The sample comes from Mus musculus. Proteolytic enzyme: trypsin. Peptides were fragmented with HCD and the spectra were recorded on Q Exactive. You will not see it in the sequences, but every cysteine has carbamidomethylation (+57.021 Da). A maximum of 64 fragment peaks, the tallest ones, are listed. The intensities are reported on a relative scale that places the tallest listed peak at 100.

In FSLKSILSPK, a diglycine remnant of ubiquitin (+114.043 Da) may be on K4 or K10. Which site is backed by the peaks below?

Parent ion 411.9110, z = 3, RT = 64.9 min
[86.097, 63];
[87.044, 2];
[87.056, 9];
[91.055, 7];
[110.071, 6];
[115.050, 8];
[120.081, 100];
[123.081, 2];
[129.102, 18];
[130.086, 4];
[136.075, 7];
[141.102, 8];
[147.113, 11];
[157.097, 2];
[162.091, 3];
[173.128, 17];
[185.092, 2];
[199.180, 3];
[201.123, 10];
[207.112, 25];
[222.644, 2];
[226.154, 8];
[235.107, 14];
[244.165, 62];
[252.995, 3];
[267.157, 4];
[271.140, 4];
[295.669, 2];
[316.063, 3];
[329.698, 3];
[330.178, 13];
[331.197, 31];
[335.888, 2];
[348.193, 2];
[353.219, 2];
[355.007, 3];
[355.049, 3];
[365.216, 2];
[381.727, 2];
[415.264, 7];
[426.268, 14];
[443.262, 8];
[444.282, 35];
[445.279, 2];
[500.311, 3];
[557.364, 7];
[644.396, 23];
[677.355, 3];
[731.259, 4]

ion(s): y2 at 244.165, y3 at 331.197 and y4 at 444.282 | fits: K4 | does not fit: K10. Modified at K4: FSLK(gg)SILSPK.

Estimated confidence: almost certain, 99%
Annotated peaks: 147.113 y1 | 244.165 y2 | 331.197 y3 | 444.282 y4 | 222.644 y4^2 | 557.364 y5 | 644.396 y6 | 500.311 y8^2 | 235.107 b2 | 348.193 b3 | 295.669 b4^2 | 677.355 b5 | 129.102 y1-18 | 130.086 y1-17 | 226.154 y2-18 | 157.097 y3-18^2 | 426.268 y4-18 | 330.178 b3-18 | 443.262 b7-18^2 | 207.112 a2 | 173.128 int. SL-28 | 185.092 int. SP | 201.123 int. SL | 86.097 immonium L/I | 120.081 immonium F